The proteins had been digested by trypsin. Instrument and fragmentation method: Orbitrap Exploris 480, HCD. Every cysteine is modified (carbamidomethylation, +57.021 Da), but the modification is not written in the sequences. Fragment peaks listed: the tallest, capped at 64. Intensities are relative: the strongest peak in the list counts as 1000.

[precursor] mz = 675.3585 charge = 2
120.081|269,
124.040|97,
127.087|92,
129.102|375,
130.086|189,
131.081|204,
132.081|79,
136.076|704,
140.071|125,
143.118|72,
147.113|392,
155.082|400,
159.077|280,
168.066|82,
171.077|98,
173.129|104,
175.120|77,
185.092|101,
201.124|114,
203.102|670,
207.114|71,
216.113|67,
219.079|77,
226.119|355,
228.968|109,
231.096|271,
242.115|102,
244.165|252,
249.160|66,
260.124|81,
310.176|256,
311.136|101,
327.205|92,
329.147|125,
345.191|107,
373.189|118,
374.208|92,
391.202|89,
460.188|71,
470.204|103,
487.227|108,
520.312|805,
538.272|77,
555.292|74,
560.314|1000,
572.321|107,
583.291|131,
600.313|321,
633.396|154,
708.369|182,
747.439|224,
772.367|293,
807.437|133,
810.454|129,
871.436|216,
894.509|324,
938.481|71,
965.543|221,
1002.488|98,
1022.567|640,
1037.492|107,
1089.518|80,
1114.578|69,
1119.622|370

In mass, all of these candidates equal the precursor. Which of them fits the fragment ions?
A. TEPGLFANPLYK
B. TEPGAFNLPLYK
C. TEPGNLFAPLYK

Answer B: TEPGAFNLPLYK.

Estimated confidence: confident, 99%
Annotated peaks: y1 at 147.113; y2 at 310.176; y4 at 520.312; y5 at 633.396; y6 at 747.439; y7 at 894.509; y8 at 965.543; y9 at 1022.567; y10 at 1119.622; y10++ at 560.314; b2 at 231.096; y1-H2O at 129.102; y1-NH3 at 130.086; a2 at 203.102; internal PG-CO at 127.087; internal PG at 155.082; internal PGA at 226.119; internal PGAF at 373.189; internal PLY at 374.208; internal PGAFN at 487.227; internal PGAFNL at 600.313; immonium F at 120.081; immonium Y at 136.076